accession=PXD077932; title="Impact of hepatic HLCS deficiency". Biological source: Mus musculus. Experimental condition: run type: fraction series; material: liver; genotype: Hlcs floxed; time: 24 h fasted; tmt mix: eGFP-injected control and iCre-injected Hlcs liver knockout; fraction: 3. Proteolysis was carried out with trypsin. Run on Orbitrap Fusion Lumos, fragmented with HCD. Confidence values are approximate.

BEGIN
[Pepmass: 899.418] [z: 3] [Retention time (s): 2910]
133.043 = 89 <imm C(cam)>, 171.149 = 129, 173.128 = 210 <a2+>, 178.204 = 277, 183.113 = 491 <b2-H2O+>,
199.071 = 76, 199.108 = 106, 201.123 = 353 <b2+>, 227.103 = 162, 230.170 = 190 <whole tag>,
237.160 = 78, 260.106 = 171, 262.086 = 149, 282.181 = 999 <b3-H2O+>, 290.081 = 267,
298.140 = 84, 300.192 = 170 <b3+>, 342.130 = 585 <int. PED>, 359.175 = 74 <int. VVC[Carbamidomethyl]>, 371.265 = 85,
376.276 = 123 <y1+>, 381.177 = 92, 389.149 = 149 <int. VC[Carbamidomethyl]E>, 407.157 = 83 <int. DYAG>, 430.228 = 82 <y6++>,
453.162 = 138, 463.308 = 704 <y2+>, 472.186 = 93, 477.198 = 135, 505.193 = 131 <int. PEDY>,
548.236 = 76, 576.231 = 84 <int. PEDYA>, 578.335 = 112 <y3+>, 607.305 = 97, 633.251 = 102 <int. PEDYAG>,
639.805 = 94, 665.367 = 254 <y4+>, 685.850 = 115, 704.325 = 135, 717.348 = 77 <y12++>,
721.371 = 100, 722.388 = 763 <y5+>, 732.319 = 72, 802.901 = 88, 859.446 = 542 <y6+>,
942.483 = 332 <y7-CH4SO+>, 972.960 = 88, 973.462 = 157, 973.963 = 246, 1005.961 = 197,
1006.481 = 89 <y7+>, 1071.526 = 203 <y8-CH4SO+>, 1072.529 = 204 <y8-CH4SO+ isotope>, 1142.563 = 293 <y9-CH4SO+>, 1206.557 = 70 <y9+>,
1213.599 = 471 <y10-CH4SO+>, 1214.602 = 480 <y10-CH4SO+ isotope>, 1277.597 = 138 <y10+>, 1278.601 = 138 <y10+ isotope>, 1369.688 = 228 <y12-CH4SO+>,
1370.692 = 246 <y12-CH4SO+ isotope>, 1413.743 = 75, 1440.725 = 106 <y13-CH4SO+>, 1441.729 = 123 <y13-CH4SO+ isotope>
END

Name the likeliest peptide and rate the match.
VTVVC[Carbamidomethyl]EPEDYAGVAAEM[Oxidation]HGSDSK[TMT6plex] (confidence 99%)

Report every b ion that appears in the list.
b2 and b3.